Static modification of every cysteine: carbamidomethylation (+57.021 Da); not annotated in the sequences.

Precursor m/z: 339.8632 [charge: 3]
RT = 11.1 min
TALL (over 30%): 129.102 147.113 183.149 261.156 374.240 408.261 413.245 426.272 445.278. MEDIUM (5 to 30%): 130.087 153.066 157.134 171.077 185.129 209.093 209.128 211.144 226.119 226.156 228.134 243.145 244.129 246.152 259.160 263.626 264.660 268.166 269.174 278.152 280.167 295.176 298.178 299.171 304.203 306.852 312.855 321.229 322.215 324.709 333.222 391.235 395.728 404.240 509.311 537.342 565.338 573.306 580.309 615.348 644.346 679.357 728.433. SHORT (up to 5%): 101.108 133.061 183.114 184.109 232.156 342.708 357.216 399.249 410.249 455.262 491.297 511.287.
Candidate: KPLSM(ox)ALNK
Match confidence: secure, 99%
Modifications: oxidation on M5
Chemical formula: C44H80N12O13S
Calculated mass: 1016.5689 Da
Error: -1.1 ppm
Backbone bonds with an ion: 6 of 8
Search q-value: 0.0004
Fragment ions:
| m/z | ion |
|---|---|
| 129.10 | y1-H2O |
| 408.26 | b4-H2O |
| 261.16 | y2 |
| 445.28 | y4 |
| 426.27 | b4 |
| 183.15 | internal PL-CO |
| 374.24 | y3 |
| 147.11 | y1 |
| 244.13 | y2-NH3 |
| 130.09 | y1-NH3 |
| 728.43 | y7-CH4SO |
| 226.16 | b2 |
| 321.23 | b3-H2O |
| 157.13 | internal AL-CO |
| 211.14 | internal PL |
| 615.35 | y6-CH4SO |
| 573.31 | b5 |
| 298.18 | internal PLS |
| 278.15 | b5-H2O^2 |
| 299.17 | internal ALN |
| 509.31 | b5-CH4SO |
| 185.13 | internal AL |
| 243.15 | y2-H2O |
| 209.13 | b2-NH3 |
| 644.35 | b6 |
| 322.22 | b3-NH3 |
| 228.13 | internal LN |
| 280.17 | internal PLS-H2O |
| 101.11 | a1 |
| 357.22 | y3-NH3 |

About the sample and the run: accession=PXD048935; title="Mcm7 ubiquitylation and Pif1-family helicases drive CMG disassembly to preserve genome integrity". The biological material was derived from Saccharomyces cerevisiae. Cleavage enzyme: trypsin. The data come from Orbitrap Exploris 480.